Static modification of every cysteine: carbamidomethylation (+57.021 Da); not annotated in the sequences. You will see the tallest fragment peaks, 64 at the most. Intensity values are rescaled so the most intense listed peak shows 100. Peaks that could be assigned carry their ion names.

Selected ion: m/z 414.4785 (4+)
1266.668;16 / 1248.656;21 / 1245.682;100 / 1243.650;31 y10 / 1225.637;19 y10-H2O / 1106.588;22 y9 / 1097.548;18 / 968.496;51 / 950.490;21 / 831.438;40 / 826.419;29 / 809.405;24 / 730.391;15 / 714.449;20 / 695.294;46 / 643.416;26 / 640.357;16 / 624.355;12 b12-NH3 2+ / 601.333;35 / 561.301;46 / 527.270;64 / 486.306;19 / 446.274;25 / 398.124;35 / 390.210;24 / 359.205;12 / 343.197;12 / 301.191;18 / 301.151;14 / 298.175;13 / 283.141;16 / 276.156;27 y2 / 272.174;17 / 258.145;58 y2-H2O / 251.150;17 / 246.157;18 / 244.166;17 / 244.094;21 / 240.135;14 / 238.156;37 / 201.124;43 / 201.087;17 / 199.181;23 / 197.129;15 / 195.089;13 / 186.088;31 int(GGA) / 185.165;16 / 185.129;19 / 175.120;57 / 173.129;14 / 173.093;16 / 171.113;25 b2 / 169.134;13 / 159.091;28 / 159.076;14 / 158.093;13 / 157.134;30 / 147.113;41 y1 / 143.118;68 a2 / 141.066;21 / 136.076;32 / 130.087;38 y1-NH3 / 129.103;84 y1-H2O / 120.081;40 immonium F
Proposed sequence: IGGALHTFRPLTDEK (good, 90%)
Chemical formula: C74H119N21O22 | Mass error: +0.6 ppm | Share of listed intensity explained: 28% | Source protein: CHAD domain protein (SRIMR7_16460, A0ABY3Z1B8) | Residues: 102-116 | Order taken from the database: I1-G2, G3-L5, T7-D13

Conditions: The specimen is from Streptomyces rimosus subsp. rimosus. Sample conditions: material: cells. Digestion protease: trypsin. The instrument in this experiment was Q Exactive HF. Charge deconvolution was applied to those fragments whose charge was readable.